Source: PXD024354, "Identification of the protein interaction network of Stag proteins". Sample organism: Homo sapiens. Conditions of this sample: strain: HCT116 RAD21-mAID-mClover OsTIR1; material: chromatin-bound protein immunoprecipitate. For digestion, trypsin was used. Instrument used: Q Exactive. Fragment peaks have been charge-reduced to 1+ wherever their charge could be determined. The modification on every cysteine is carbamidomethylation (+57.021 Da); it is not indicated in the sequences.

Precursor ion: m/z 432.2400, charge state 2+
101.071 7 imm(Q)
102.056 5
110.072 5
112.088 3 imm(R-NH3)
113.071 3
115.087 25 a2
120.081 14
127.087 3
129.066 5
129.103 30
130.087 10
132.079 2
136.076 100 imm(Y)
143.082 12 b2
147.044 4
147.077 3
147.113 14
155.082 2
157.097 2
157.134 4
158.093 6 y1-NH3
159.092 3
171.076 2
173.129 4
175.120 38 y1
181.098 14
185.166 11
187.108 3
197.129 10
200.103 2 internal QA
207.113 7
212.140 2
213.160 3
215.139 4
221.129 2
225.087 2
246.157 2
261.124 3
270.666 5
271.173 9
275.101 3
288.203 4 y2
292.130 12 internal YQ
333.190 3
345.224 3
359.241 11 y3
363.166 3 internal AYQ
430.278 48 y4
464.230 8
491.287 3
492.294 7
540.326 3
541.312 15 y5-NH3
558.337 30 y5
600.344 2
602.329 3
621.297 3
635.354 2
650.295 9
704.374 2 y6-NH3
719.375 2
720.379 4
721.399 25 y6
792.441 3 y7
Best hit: AAYQAAIR
Est. probability: 0.99
Formula: C38H62N12O11
Calculated mass: 862.4661 Da
Error: -0.8 ppm
Matched intensity: 58%
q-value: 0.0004
Protein's organism: Homo sapiens
Precursor neutral mass: 862.465 Da
Residues whose order the peaks leave open: none